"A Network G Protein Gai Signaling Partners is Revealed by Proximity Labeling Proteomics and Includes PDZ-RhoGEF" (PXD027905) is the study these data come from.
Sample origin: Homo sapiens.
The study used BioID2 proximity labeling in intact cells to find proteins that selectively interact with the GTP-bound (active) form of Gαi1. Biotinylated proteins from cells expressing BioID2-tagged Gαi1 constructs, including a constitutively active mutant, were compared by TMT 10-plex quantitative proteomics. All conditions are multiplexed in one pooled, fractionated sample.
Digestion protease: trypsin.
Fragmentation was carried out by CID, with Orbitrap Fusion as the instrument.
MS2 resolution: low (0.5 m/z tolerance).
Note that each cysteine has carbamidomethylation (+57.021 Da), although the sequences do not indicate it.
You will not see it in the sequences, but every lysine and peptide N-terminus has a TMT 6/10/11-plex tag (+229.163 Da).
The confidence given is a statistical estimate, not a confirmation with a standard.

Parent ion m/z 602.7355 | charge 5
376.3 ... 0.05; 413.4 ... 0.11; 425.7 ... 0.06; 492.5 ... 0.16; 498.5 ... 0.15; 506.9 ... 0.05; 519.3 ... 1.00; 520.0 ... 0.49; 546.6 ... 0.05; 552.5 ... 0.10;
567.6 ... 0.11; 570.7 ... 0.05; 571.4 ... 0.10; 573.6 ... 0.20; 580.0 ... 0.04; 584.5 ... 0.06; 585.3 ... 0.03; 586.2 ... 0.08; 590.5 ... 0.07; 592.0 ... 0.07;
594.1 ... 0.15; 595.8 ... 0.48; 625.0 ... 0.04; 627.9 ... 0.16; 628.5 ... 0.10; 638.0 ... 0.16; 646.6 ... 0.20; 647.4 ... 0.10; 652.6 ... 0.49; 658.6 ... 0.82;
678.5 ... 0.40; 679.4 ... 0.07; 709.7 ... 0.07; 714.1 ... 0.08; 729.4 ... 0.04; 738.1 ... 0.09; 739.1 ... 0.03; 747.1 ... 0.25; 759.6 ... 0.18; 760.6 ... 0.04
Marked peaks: 376.3: y(1); 627.9: y(9)^2+; 678.5: y(10)^2+; 747.1: y(11)^2+; 498.5: y(11)^3+; 573.6: y(13)^3+; 658.6: y(16)^3+; 413.4: b(3)^2+; 519.3: b(5)^2+; 759.6: b(10)^2+; 552.5: b(11)^3+; 738.1: y(11)-H2O^2+
Assignment: THKPDPGTPQHTSSRPPEPQK
Match confidence: 99%
PTMs: only the fixed ones
Cleavages seen: 7 of 20
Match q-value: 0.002
Protein: Tight junction protein 2 (TJP2, Q9UDY2)
Position in protein: 1124-1144
Order not fixed by the main ion series: T1-K3, P4-D5, P6-T8, P9-Q10, S13-Q20